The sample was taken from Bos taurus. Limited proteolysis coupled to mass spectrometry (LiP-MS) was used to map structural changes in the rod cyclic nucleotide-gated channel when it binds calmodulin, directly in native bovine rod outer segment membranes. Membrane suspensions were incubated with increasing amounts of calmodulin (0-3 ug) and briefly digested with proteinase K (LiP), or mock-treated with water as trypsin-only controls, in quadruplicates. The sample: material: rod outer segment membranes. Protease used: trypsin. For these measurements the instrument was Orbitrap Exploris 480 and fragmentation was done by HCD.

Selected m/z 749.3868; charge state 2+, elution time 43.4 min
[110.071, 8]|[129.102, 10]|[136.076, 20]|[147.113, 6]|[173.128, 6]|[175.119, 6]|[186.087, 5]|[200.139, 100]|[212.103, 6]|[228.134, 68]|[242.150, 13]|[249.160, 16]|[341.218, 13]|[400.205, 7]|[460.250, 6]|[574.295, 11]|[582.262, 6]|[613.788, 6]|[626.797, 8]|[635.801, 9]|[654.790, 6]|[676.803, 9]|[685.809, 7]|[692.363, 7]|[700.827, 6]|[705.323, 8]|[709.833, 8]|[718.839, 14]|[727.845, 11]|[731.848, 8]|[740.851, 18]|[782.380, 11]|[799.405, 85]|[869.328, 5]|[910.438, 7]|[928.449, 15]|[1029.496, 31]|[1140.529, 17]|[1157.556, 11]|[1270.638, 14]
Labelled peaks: 200.139 a2 | 799.405 y7 | 228.134 b2 | 1029.496 y9 | 1140.529 y10-NH3 | 928.449 y8 | 1270.638 y11 | 341.218 b3 | 242.150 internal LQ | 574.295 y5 | 782.380 y7-NH3 | 1157.556 y10 | 129.102 y1-H2O | 400.205 y7++ | 910.438 y8-H2O | 692.363 y12++ | 460.250 y4 | 147.113 y1 | 582.262 internal PQNNQ
Call: [Carbamidomethyl]-GLLQTEPQNNQAK [fairly high, 85%] or something else [very low, 15%]
PTMs: carbamidomethylation on the N-terminus | Molecular formula: C62H104N20O23 | Calculated monoisotopic mass: 1496.7583 Da | Matched intensity: 69% | Backbone bonds with an ion: 9 of 12 | Protein: Mitochondrial fission 1 protein (FIS1, Q3T0I5) | Protein positions: 96-108 | Order taken from the database: P7-Q8, N10-A12